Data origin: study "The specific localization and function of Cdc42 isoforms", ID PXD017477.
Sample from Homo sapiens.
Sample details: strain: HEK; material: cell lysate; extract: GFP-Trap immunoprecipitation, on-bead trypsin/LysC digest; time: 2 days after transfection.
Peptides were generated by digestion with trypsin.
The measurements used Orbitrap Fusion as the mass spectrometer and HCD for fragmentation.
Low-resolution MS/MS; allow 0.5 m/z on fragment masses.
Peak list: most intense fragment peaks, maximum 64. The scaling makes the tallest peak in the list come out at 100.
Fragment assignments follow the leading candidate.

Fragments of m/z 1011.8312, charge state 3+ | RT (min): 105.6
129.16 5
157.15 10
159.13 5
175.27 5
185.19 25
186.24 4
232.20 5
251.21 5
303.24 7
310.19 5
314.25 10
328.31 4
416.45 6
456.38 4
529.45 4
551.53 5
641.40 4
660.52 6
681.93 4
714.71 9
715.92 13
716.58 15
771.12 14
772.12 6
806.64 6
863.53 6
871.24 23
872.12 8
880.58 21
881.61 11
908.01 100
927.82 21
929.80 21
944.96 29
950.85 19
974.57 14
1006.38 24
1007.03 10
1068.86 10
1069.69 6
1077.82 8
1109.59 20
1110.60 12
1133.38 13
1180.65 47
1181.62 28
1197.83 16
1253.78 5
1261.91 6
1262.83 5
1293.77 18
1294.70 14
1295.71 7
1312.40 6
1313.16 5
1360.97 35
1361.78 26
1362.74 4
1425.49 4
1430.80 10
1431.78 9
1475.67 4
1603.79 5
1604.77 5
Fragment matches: 157.15 (a2 or y1-H2O); 159.13 (imm W); 175.27 (y1); 185.19 (b2); 232.20 (y2); 303.24 (y3); 314.25 (b3); 416.45 (y4); 529.45 (y5); 641.40 (b6); 660.52 (y6); 681.93 (b11++); 715.92 (y13++); 771.12 (y14-H2O++); 863.53 (y8-NH3); 871.24 (b14++); 880.58 (y8); 881.61 (y8 isotope); 927.82 (b15++); 929.80 (y16++); 950.85 (y24+++); 974.57 (y25+++); 1068.86 (y18++ or b18-H2O++); 1077.82 (b18++); 1109.59 (y10); 1110.60 (y10 isotope); 1133.38 (y19++); 1180.65 (y11); 1181.62 (y11 isotope); 1261.91 (y21++); 1293.77 (y12); 1294.70 (y12 isotope); 1312.40 (y22++); 1360.97 (y23++); 1425.49 (y24++); 1430.80 (y13); 1431.78 (y13 isotope); 1475.67 (b12); 1603.79 (b13); 1604.77 (b13 isotope)
First choice: LAEPTEKEYDWLQHLANDGYMLLAGR
Posterior probability: 99%
Alternative assignments: none found
PTMs: none | Chemical formula: C136H205N35O42S | Monoisotopic mass: 3032.4702 Da | Error: +0.5 ppm | Intensity explained: 62% | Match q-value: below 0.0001 | Protein: Midasin (MDN1, Q9NU22) | Taxon: Homo sapiens